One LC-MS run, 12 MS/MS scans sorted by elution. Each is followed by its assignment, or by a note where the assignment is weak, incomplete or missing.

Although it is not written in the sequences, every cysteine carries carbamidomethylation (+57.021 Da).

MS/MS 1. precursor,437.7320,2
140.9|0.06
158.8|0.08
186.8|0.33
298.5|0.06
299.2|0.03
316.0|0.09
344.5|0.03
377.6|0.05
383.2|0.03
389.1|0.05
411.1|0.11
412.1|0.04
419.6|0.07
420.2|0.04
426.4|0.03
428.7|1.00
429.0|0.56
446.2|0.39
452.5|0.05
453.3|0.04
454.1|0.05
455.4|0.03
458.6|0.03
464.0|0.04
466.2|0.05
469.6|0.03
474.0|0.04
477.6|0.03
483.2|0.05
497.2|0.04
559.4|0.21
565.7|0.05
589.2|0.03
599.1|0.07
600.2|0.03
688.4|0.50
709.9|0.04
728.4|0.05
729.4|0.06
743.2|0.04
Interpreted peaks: a2 158.8; b2 186.8; b3 316.0; y3 389.1; b4-H2O 411.1; b4-H2O iso1 412.1; precursor-H2O^2+ 428.7; y4 446.2; y5 559.4; b6 599.1; b6 iso1 600.2; y6 688.4; b7 728.4
Peptide candidates:
1. ADELGLEK | good, 90%

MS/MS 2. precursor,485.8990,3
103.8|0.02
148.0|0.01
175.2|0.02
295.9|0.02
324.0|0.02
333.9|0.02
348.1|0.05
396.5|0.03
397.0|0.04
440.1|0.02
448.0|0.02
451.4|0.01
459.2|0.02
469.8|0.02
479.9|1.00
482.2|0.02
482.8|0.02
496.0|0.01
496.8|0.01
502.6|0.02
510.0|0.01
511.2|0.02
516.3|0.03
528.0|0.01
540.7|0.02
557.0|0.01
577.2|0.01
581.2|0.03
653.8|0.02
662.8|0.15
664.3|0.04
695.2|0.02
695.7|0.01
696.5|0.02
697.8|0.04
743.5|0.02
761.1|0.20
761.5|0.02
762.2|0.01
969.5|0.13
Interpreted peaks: b5^2+ 348.1; b6^2+ 397.0; precursor-H2O^3+ 479.9; b9^2+ 540.7; y10^2+ 581.2; y11-H2O^2+ 653.8; y11^2+ 662.8; y6 664.3; y7 761.1
Peptide candidates:
1. MYRPFPSEAMVK | good, 95%

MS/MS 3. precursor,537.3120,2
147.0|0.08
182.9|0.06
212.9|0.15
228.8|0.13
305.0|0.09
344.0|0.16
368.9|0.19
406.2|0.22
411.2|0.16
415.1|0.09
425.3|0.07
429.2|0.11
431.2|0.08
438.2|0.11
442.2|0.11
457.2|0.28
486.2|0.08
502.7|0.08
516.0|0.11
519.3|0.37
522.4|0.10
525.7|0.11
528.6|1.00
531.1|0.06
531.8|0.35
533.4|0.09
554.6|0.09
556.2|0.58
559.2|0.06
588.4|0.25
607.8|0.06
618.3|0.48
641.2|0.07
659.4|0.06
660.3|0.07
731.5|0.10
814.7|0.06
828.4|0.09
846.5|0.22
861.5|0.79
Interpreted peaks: y1 147.0; b2 212.9; b4 415.1; y9^2+ 431.2; b5 486.2; precursor-H2O^2+ 528.6; y6 588.4; y7-H2O 641.2; y7 659.4; b9 814.7; y9 861.5
Peptide candidates:
1. LVSDAGGLTLK | good, 85%
2. something else | speculative, 15%

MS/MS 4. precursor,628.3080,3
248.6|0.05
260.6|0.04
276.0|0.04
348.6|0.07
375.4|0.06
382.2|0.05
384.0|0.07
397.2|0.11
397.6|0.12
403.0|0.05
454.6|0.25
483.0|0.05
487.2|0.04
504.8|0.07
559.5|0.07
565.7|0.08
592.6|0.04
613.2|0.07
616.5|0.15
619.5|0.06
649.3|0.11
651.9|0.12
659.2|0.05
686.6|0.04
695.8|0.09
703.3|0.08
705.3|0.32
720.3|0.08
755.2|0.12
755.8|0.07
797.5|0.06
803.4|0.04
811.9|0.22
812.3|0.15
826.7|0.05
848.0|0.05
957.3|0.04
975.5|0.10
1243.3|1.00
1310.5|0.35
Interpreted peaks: y7^2+ 397.6; y5 559.5; y16^3+ 565.7; y13^2+ 705.3; y15^2+ 797.5; y16^2+ 848.0; b10 975.5; y12 1310.5
Peptide candidates:
1. GMTLAVDETGDPHEAIAR | firm, 98%

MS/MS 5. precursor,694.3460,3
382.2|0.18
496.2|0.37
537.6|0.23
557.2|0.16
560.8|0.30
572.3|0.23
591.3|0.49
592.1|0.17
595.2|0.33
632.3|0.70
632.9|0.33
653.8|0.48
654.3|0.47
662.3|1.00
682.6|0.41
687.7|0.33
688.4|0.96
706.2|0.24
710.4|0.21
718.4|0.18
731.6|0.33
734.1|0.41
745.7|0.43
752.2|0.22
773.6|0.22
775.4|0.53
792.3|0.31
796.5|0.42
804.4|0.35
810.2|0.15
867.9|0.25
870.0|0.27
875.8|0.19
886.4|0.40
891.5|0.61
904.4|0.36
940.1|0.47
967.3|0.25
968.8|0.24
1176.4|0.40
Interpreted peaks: b7^2+ 382.2; b9^2+ 496.2; y5 591.3; y5 iso1 592.1; b11^2+ 653.8; y6 662.3; precursor-H2O^3+ 688.4; b12^2+ 710.4; b13^2+ 745.7; y7 775.4; y13^2+ 792.3; b14^2+ 810.2; b15^2+ 867.9; y15^2+ 891.5; y8 904.4
Peptide candidates:
1. ALDPTKHLDWEIAEDAEK | firm, 99%

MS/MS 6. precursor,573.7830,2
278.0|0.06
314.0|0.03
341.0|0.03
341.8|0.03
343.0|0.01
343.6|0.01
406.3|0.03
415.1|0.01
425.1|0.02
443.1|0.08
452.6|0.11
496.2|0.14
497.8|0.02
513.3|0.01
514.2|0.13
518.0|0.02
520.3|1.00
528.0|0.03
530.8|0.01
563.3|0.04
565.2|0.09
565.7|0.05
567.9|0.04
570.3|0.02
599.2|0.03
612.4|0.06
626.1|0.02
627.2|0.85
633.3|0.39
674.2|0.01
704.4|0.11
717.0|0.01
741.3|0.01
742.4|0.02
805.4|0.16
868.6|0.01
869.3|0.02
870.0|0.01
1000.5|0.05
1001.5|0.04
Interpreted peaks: y2 278.0; a3 314.0; y3 406.3; b4-H2O 425.1; b4 443.1; y8^2+ 452.6; b5-H2O 496.2; b5 514.2; y4 520.3; a6 599.2; b6 627.2; y5 633.3; y6 704.4; b7 741.3; y7 805.4; b9 1000.5; b9 iso1 1001.5
Peptide candidates:
1. [Gln->pyro-Glu]-QMVTAINQMK | firm, 99%

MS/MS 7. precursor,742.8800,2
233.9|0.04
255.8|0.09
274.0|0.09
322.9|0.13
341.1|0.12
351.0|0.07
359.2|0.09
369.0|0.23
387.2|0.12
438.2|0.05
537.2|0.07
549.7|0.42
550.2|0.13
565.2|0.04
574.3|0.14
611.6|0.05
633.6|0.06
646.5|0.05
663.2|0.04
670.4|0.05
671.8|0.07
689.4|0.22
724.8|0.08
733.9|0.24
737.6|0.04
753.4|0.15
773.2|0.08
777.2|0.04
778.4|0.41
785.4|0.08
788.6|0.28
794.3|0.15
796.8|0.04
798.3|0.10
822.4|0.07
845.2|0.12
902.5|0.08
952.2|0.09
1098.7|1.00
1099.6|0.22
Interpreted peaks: b3 274.0; a4 359.2; b4-H2O 369.0; b4 387.2; y11^2+ 549.7; b6-H2O 565.2; y6 574.3; y7 689.4; precursor-H2O^2+ 733.9; b8-H2O 778.4; y8 788.6; y9 902.5; y11 1098.7; y11 iso1 1099.6
Peptide candidates:
1. EGSIPVNVDGGLLSK | firm, 98%

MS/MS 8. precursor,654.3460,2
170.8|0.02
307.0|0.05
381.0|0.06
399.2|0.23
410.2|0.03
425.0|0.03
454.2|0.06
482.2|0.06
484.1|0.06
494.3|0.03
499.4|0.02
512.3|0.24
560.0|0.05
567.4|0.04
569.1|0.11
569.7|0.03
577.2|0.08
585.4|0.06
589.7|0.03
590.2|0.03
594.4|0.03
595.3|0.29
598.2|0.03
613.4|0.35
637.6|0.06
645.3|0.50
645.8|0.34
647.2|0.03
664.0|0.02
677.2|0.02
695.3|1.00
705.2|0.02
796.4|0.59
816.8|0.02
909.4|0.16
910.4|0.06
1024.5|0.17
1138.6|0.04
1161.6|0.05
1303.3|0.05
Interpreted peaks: y2 307.0; b4 399.2; y3 454.2; b5-H2O 494.3; b5 512.3; y10^2+ 569.1; a6 585.4; b6-H2O 595.3; y5 598.2; b6 613.4; precursor-H2O^2+ 645.3; y6-H2O 677.2; y6 695.3; y7 796.4; y8 909.4; y8 iso1 910.4; y9 1024.5; b11 1161.6
Peptide candidates:
1. LGIDLTPSGFCK | firm, 99%

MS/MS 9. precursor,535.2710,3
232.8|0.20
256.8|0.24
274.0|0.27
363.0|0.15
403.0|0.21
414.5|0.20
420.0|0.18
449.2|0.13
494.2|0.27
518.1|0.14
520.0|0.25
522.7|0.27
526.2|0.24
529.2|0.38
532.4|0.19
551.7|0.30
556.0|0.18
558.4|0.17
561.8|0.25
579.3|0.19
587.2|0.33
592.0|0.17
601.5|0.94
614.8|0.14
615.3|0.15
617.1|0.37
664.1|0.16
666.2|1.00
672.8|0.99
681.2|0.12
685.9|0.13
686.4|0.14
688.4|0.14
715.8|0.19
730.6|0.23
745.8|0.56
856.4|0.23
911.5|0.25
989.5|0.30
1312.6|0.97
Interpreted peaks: b2 274.0; b6-H2O^2+ or y9-H2O^3+ 363.0; b3 403.0; b8^2+ 494.2; precursor-H2O^3+ 529.2; a5 587.2; y10^2+ 601.5; b5 615.3; y5 617.1; b11-NH3^2+ or b11-H2O^2+ 664.1; y11^2+ 666.2; b11^2+ 672.8; y12^2+ 745.8; b7 856.4; y8 989.5
Peptide candidates:
1. ICEPDKLMEEVLK | good, 95%

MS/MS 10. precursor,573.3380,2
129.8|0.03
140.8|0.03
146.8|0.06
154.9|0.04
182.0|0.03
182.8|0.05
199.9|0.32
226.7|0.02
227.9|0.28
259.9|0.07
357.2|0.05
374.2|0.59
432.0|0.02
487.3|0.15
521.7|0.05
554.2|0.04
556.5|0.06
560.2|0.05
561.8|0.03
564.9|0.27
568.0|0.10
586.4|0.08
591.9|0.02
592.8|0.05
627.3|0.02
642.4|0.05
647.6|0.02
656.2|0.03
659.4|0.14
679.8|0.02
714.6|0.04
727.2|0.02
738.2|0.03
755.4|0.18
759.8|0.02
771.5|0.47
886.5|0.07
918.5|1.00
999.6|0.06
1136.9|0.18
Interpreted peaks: y3 374.2; y4 487.3; b5 560.2; y5 586.4; b6-NH3 642.4; b6 659.4; y6 714.6; b7-NH3 755.4; y7 771.5; b8 886.5; y8 918.5; b9 999.6
Peptide candidates:
1. NIFGQVLNIK | firm, 99%

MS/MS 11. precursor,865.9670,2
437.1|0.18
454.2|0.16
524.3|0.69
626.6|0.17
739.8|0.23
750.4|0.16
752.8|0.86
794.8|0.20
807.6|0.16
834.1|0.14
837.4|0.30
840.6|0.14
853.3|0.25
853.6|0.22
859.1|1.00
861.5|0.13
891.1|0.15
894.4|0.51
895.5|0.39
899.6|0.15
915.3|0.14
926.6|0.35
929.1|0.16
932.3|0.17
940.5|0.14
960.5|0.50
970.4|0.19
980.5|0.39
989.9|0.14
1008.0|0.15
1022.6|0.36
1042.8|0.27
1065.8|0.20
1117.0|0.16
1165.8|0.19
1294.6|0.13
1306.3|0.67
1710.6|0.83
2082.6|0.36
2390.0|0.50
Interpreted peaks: y3 437.1; a5 524.3; b7 750.4; y14^2+ 752.8; y7 or b8 837.4; y8 894.4; b12 1165.8; b13 1294.6
Peptide candidates:
1. LIPEVVVSGGITEFDR | fair, 75%
2. something else | speculative, 25%

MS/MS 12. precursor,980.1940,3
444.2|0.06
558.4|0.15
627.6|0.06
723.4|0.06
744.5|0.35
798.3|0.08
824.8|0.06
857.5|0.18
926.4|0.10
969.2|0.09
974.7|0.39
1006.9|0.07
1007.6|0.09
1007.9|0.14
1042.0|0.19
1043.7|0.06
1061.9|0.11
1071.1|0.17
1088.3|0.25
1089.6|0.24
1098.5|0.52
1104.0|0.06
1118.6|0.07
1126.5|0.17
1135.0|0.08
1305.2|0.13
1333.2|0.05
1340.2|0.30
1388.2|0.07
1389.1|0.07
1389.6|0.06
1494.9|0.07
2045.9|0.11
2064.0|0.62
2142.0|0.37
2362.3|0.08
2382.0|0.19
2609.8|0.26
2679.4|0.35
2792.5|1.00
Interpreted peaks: y4 444.2; y5 558.4; y7 744.5; b17-H2O^2+ 824.8; y8 857.5; b9 926.4; y20^2+ 1006.9; b21^2+ 1042.0; y21-H2O^2+ 1061.9; y21^2+ 1071.1; b22^2+ 1098.5; b23^2+ or y22-H2O^2+ 1126.5; y22^2+ 1135.0; b26^2+ 1305.2; b27^2+ 1340.2; b15 1494.9; b21-H2O 2064.0; b27 2679.4; b28 2792.5
Peptide candidates:
1. GAVTEVIQQGNNLAVTASNTLLGENLAIK | good, 90%

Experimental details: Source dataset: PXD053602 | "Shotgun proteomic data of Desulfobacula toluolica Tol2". Origin (species): Desulfobacula toluolica Tol2. Cell pellets lysed in urea/thiourea buffer, reduced, alkylated, trypsin digested in solution; 1 µg peptides separated by nanoLC (25 cm C18, 240-min gradient) and analysed on an amaZon speed ETD ion trap, positive mode, top-20 MS/MS. Experimental condition: strain: Tol2; material: cells. Digestion of the proteins employed trypsin. Instrument = Bruker Daltonics amaZon series. Fragment masses are of low resolution, good to about 0.5 m/z.